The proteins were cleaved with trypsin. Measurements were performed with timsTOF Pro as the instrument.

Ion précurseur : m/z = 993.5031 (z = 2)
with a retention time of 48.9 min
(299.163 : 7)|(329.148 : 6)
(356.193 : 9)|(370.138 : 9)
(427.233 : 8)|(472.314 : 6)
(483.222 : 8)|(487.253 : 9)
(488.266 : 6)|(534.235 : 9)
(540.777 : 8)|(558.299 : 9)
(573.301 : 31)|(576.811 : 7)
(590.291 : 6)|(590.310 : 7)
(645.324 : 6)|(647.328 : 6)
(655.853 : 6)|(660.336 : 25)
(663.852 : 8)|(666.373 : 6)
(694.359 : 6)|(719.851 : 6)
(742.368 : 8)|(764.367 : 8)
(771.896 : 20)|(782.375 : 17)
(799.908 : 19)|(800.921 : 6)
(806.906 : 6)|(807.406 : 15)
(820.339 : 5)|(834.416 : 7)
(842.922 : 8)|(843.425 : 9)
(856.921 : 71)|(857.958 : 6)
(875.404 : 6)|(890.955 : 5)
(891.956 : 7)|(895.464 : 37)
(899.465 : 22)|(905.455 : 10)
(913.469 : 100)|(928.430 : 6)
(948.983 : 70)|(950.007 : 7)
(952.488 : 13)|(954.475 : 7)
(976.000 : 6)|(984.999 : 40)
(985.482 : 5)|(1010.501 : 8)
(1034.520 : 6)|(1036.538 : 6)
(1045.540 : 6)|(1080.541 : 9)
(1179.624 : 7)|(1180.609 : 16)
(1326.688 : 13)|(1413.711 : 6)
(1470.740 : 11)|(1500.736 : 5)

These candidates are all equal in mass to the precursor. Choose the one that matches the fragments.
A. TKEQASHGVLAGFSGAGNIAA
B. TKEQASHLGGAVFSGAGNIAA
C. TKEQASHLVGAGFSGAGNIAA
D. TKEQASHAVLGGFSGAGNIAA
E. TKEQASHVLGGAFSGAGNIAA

Select B (TKEQASHLGGAVFSGAGNIAA).

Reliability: very high, 99%
Peak labels:
mz,ion
329.148,int EQA
356.193,int AGNI
487.253,b4+
540.777,b11++
573.301,y7+
590.310,b12++
645.324,b6+
660.336,y8+
663.852,b13++
764.367,b7-H2O+
782.375,b7+
799.908,b17++
807.406,y9+
856.921,b18++
895.464,b8+
913.469,b19++
948.983,b20++
952.488,b9+
984.999,precursor-NH3++
1034.520,y12+
1080.541,b11+
1179.624,b12+
1326.688,b13+
1413.711,b14+
1470.740,b15+